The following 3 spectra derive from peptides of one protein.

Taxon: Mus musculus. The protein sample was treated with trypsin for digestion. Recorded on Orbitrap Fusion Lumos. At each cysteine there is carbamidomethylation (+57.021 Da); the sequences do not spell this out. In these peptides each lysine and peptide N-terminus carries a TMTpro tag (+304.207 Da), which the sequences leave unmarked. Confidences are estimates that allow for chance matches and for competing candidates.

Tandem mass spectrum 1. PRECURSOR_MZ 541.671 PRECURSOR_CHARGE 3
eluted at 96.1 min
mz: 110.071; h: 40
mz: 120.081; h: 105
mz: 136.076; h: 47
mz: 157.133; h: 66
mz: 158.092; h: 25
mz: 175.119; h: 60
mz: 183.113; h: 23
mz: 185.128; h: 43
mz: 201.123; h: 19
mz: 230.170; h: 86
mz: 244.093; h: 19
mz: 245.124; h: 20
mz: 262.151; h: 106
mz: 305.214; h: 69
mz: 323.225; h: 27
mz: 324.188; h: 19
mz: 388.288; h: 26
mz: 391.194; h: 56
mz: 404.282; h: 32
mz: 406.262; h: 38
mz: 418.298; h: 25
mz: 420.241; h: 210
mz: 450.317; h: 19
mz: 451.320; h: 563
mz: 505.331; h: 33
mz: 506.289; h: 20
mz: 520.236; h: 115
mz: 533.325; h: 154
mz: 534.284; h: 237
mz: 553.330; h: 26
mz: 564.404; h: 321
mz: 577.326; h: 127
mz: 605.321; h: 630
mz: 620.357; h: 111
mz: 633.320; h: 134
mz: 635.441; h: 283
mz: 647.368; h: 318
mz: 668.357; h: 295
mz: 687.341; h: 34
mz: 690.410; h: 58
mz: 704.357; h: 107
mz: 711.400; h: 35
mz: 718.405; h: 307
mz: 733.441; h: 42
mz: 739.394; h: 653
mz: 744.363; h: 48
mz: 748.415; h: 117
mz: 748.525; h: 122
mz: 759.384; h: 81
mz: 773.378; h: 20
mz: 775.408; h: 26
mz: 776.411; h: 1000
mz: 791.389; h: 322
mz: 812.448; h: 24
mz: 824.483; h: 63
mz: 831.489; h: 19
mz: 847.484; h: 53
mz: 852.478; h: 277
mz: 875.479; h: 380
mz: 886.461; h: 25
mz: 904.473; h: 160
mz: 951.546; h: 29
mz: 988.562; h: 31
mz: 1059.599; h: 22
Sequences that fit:
1) DLNEVIAIK 99%
Fragment ions:
| m/z | ion |
|---|---|
| 776.411 | b4 |
| 451.320 | y1 |
| 875.479 | b5 |
| 564.404 | y2 |
| 647.368 | b3 |
| 635.441 | y3 |
| 420.241 | b1 |
| 533.325 | b2 |
| 748.525 | y4 |
| 748.415 | a4 |
| 759.384 | b4-NH3 |
| 305.214 | whole tag |
| 157.133 | int. IA-CO |
| 847.484 | a5 |
| 185.128 | int. IA |
| 505.331 | a2 |
| 988.562 | b6 |
| 1059.599 | b7 |
| 244.093 | int. NE |

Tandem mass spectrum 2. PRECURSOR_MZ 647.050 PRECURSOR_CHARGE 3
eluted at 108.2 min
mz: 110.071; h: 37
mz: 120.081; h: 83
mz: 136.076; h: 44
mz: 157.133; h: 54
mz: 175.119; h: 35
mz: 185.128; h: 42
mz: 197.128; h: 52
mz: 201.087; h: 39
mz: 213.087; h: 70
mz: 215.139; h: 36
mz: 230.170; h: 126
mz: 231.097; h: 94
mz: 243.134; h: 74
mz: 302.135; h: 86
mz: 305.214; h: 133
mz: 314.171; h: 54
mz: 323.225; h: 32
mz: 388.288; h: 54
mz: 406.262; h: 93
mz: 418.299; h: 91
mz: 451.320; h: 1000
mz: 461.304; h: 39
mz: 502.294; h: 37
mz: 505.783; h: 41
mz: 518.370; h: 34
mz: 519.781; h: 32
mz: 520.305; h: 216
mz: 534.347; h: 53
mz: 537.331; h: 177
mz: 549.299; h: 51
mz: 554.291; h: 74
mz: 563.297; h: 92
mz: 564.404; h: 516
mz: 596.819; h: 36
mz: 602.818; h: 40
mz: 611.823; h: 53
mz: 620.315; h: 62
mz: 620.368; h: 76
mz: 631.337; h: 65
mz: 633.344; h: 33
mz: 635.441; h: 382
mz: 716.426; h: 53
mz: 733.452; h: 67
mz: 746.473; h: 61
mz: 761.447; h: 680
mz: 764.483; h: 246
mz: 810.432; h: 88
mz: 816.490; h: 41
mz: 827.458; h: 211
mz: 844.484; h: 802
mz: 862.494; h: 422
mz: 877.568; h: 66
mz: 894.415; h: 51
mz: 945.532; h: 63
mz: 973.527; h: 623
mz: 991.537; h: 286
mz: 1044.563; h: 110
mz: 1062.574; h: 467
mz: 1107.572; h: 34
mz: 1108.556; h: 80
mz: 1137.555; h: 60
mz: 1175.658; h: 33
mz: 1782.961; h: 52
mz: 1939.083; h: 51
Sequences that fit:
1) TNQLTEALEAIK 99%
Fragment ions:
| m/z | ion |
|---|---|
| 451.320 | y1 |
| 844.484 | b5-H2O |
| 761.447 | b4 |
| 973.527 | b6-H2O |
| 564.404 | y2 |
| 1062.574 | b7 |
| 862.494 | b5 |
| 635.441 | y3 |
| 991.537 | b6 |
| 764.483 | y4 |
| 520.305 | b2 |
| 305.214 | whole tag |
| 1044.563 | b7-H2O |
| 231.097 | int. TE |
| 406.262 | b1 |
| 302.135 | int. TEA |
| 620.368 | a3 |
| 243.134 | int. LE |
| 213.087 | int. TE-H2O |
| 733.452 | a4 |
| 877.568 | y5 |
| 631.337 | b3-NH3 |
| 746.473 | y4-H2O |
| 157.133 | int. AL-CO |
| 314.171 | int. EAL |
| 197.128 | int. LT-H2O |
| 185.128 | int. AL |
| 201.087 | int. EA |
| 502.294 | b2-H2O |
| 215.139 | int. LT |
| 1175.658 | b8 |

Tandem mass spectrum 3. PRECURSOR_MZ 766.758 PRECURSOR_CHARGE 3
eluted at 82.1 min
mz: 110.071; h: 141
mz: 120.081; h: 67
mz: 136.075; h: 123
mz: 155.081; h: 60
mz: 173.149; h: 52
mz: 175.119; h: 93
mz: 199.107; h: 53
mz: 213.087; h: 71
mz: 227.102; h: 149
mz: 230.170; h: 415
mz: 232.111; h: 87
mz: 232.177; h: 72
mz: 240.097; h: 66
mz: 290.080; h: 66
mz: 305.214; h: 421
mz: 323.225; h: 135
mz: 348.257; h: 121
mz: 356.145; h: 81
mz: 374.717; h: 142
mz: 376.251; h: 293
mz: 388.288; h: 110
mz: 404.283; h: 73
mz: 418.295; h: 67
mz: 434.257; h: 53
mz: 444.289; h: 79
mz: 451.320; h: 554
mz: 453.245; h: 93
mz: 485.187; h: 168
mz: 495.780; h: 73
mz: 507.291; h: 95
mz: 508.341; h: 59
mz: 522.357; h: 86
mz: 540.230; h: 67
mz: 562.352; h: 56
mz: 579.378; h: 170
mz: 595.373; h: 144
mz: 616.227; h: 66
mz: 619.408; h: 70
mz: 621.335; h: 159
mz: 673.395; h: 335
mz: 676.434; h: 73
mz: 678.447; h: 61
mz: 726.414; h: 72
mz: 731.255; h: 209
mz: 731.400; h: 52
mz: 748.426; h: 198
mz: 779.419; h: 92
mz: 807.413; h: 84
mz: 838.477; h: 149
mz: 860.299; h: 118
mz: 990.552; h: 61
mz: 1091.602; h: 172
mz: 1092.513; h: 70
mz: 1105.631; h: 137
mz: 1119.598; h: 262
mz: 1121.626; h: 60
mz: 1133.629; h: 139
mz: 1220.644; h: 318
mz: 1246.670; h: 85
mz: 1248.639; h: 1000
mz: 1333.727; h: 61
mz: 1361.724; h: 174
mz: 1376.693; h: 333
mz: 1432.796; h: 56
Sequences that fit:
1) RTADLEEELVCVQK 99%
Fragment ions:
| m/z | ion |
|---|---|
| 1248.639 | b8 |
| 451.320 | y1 |
| 305.214 | whole tag |
| 1220.644 | a8 |
| 1119.598 | b7 |
| 748.426 | b4 |
| 1361.724 | b9 |
| 1091.602 | a7 |
| 579.378 | y2 |
| 838.477 | y4 |
| 374.717 | b4(2+) |
| 495.780 | b6(2+) |
| 678.447 | y3 |
| 1333.727 | a9 |
| 990.552 | b6 |
| 731.400 | b4-NH3 |
Probably co-isolated: AMNWMSGK/2 at m/z 766.91, with b2 507.291, y2 508.341, y3 595.373, b3 621.335, y4 726.414, b4 807.413

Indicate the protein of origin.
Golgb1 protein (Golgb1, B2RWW2).